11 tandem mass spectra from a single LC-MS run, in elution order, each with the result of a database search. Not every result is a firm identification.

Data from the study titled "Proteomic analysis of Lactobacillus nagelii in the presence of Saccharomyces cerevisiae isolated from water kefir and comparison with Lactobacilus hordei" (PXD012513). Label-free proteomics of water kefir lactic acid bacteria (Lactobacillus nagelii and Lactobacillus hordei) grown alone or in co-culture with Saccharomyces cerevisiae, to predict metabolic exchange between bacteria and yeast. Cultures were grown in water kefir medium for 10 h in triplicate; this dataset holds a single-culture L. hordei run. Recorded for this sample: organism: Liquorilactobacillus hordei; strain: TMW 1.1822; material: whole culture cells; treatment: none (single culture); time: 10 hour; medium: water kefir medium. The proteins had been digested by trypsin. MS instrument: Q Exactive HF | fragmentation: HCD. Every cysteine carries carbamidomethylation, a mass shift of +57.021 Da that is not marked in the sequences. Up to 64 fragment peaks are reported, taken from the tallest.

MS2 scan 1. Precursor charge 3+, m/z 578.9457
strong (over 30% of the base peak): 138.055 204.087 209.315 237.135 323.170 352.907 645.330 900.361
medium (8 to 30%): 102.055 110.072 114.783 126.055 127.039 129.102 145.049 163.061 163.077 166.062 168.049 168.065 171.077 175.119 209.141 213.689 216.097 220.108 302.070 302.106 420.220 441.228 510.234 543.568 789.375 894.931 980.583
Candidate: AGSIDKDTSAGSPQSTGR (high)
Protein's organism: Liquorilactobacillus hordei
What each peak is: 175.119 = y1+ | 216.097 = b3+ | 323.170 = y6++ | 420.220 = y4+ | 645.330 = y6+

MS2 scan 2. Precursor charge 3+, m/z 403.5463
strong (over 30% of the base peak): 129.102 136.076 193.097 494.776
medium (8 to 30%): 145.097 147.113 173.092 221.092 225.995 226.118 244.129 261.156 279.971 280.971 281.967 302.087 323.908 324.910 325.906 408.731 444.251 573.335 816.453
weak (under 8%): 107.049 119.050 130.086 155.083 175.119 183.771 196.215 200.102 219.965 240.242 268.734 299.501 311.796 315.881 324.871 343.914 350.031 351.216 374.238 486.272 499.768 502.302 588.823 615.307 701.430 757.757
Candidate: GYTADKAQINK (very high)
What each peak is: 129.102 = y1-H2O+ | 130.086 = y1-NH3+ | 136.076 = Imm-Y | 145.097 = internal-TA-CO | 147.113 = y1+ | 155.083 = internal-TA-H2O | 173.092 = internal-TA | 193.097 = a2+ | 200.102 = internal-AQ | 221.092 = b2+ | 244.129 = y2-NH3+ | 261.156 = y2+ | 351.216 = y6++ | 374.238 = y3+ | 408.731 = y7++ | 444.251 = y8++ | 494.776 = y9++ | 502.302 = y4+ | 573.335 = y5+ | 701.430 = y6+ | 816.453 = y7+

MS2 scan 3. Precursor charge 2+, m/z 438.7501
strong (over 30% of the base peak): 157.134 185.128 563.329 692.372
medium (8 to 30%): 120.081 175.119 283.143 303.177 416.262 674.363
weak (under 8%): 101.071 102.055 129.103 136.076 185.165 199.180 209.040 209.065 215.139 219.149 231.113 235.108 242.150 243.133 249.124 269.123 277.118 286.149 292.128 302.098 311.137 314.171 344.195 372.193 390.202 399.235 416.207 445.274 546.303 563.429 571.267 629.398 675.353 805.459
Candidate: ALEFLQR (very high)
Protein's organism: Liquorilactobacillus nagelii
What each peak is: 101.071 = Imm-Q | 102.055 = Imm-E | 120.081 = Imm-F | 157.134 = a2+ | 175.119 = y1+ | 185.128 = b2+ | 215.139 = internal-LE-CO | 242.150 = internal-LQ | 243.133 = internal-LE | 249.124 = internal-EF-CO | 277.118 = internal-EF | 286.149 = y2-NH3+ | 303.177 = y2+ | 314.171 = b3+ | 372.193 = internal-LEF-H2O | 390.202 = internal-LEF | 399.235 = y3-NH3+ | 416.262 = y3+ | 546.303 = y4-NH3+ | 563.329 = y4+ | 674.363 = y5-H2O+ | 675.353 = y5-NH3+ | 692.372 = y5+ | 805.459 = y6+

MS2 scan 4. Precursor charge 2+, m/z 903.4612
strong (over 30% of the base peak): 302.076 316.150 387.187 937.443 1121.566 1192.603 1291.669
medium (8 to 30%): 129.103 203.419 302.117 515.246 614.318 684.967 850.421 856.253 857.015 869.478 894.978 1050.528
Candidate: SDIAQVAAISSTSEEIGK (high)
Protein's organism: Liquorilactobacillus hordei
What each peak is: 129.103 = y1-H2O+ | 316.150 = b3+ | 387.187 = b4+ | 515.246 = b5+ | 614.318 = b6+ | 850.421 = y8+ | 869.478 = b9+ | 937.443 = y9+ | 1050.528 = y10+ | 1121.566 = y11+ | 1192.603 = y12+ | 1291.669 = y13+

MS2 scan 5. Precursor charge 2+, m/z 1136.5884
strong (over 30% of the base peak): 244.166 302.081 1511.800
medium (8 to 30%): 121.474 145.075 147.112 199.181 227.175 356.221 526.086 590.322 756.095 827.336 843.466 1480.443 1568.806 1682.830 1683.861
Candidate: LIEYANGPSLEEINGTVEVPK (high)
Protein's organism: Liquorilactobacillus hordei
What each peak is: 147.112 = y1+ | 199.181 = a2+ | 227.175 = b2+ | 244.166 = y2+ | 356.221 = b3+ | 590.322 = b5+ | 843.466 = y8+ | 1511.800 = y14+ | 1568.806 = y15+ | 1682.830 = y16+

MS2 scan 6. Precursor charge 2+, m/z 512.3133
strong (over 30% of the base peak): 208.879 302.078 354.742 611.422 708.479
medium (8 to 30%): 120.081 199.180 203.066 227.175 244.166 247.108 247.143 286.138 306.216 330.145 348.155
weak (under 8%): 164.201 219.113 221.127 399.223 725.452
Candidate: SDLPPILLR (high)
Protein's organism: Liquorilactobacillus hordei
What each peak is: 199.180 = internal-IL-CO | 203.066 = b2+ | 227.175 = internal-IL | 306.216 = y5++ | 354.742 = y6++ | 611.422 = y5+ | 708.479 = y6+

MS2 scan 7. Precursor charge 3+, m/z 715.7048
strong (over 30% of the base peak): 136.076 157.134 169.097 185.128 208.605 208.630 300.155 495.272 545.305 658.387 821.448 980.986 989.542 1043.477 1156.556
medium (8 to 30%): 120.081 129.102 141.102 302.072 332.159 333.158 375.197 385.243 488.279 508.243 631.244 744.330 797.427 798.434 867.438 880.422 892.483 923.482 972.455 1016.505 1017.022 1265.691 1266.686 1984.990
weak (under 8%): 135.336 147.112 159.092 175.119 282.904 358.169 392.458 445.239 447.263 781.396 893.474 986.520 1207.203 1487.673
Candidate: LADIGSDHAYLPAYLGLNNK (very high)
Protein's organism: Liquorilactobacillus hordei
What each peak is: 129.102 = y1-H2O+ | 136.076 = Imm-Y | 141.102 = internal-PA-CO | 147.112 = y1+ | 157.134 = a2+ | 169.097 = internal-PA | 185.128 = b2+ | 300.155 = b3+ | 332.159 = internal-PAY | 358.169 = y3-NH3+ | 375.197 = y3+ | 488.279 = y4+ | 495.272 = y9++ | 545.305 = y5+ | 658.387 = y6+ | 821.448 = y7+ | 880.422 = b9+ | 892.483 = y8+ | 923.482 = y17++ | 980.986 = y18++ | 989.542 = y9+ | 1016.505 = y19++ | 1043.477 = b10+ | 1156.556 = b11+ | 1265.691 = y11+ | 1266.686 = y11+ isotope

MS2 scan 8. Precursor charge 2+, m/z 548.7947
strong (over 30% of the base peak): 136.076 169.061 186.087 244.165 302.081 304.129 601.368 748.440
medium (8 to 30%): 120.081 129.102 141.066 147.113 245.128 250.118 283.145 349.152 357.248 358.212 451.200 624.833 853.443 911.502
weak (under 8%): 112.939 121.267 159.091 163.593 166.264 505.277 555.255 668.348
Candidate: ANYFPFIPK (very high)
Protein's organism: Liquorilactobacillus hordei
What each peak is: 120.081 = Imm-F | 129.102 = y1-H2O+ | 136.076 = Imm-Y | 147.113 = y1+ | 169.061 = b2-NH3+ | 186.087 = b2+ | 244.165 = y2+ | 245.128 = internal-FP | 349.152 = b3+ | 357.248 = y3+ | 358.212 = internal-PFI | 505.277 = internal-FPFI | 601.368 = y5+ | 748.440 = y6+ | 911.502 = y7+

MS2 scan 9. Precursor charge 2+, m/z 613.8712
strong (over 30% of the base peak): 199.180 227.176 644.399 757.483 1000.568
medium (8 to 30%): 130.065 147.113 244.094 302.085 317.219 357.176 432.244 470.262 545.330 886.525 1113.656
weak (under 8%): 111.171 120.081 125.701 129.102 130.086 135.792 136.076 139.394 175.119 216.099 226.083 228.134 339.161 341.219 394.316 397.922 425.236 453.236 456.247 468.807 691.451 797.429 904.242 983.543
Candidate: LLNELVLDGIK (very high)
Protein's organism: Liquorilactobacillus hordei
What each peak is: 129.102 = y1-H2O+ | 130.086 = y1-NH3+ | 147.113 = y1+ | 199.180 = a2+ | 216.099 = internal-NE-CO | 226.083 = internal-NE-H2O | 227.176 = b2+ | 228.134 = internal-LN | 244.094 = internal-NE | 317.219 = y3+ | 341.219 = b3+ | 357.176 = internal-LNE | 432.244 = y4+ | 453.236 = b4-NH3+ | 456.247 = internal-NELV | 470.262 = b4+ | 545.330 = y5+ | 644.399 = y6+ | 757.483 = y7+ | 886.525 = y8+ | 983.543 = y9-NH3+ | 1000.568 = y9+ | 1113.656 = y10+

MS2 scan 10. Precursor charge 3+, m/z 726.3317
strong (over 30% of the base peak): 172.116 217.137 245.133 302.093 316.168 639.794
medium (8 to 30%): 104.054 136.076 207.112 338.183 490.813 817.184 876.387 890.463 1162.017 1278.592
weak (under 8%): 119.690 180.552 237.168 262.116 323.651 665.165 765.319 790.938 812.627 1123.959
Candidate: MLAYSFGEPPAHFDFEYR (high)
Protein's organism: Liquorilactobacillus hordei
What each peak is: 104.054 = Imm-M | 136.076 = Imm-Y | 217.137 = a2+ | 245.133 = b2+ | 316.168 = b3+ | 338.183 = y2+ | 639.794 = y10++ | 876.387 = y6+ | 1278.592 = y10+

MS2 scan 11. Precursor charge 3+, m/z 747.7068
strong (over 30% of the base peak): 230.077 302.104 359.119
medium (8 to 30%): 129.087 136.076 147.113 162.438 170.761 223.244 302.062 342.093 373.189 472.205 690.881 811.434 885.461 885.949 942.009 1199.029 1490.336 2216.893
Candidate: DNELMQITEDHSLVNELLK (low)
What each peak is: 147.113 = y1+ | 230.077 = b2+ | 342.093 = b3-NH3+ | 359.119 = b3+ | 373.189 = internal-LMQ | 472.205 = b4+ | 811.434 = y14-NH3++ | 885.461 = y15++ | 942.009 = y16++